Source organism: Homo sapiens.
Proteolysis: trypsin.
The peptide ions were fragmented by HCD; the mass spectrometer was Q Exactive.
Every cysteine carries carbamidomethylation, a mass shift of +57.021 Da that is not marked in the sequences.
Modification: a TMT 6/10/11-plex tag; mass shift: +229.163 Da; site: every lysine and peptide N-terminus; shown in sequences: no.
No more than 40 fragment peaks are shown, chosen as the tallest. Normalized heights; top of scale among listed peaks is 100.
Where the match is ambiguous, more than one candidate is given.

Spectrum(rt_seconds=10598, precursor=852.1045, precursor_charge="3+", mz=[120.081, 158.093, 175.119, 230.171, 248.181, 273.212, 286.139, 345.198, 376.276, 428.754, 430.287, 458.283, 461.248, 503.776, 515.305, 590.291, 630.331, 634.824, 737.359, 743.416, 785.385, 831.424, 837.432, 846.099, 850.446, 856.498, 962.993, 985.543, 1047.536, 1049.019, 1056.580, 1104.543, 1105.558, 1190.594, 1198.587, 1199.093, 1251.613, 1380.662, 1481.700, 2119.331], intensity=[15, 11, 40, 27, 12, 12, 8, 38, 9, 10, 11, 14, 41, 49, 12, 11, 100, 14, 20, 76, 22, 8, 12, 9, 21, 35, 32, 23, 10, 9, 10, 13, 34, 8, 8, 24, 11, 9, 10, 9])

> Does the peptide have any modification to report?
No reportable modification.

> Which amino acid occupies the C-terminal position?
Arginine (R).

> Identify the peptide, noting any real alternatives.
DLGDLIEATEFDRLFEGTGAR, probability 0.99

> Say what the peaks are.
175.12  y1
461.25  y5
590.29  y6
737.36  y7
850.45  y8
503.78  y9²⁺
634.82  y11²⁺
785.39  y14²⁺
962.99  y17²⁺
1049.02  y19²⁺
1105.56  y20²⁺
345.20  b1
458.28  b2
515.31  b3
630.33  b4
743.42  b5
856.50  b6
985.54  b7
1056.58  b8
1047.54  b16²⁺
1190.59  b20²⁺
158.09  y1-NH3
1104.54  y10-NH3
1251.61  y11-NH3
1380.66  y12-NH3
1481.70  y13-NH3
430.29  a2
846.10  precursor-H2O³⁺
286.14  int. LGD
120.08  immonium F
230.17  whole tag

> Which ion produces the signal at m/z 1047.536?
m/z 1047.536: b16²⁺, the first 16 residues (DLGDLIEATEFDRLFE), charge 2+.

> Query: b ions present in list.
b1, b2, b3, b4, b5, b6, b7, b8, b16 and b20.

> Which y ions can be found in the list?
y1, y5, y6, y7, y8, y9, y11, y14, y17, y19 and y20.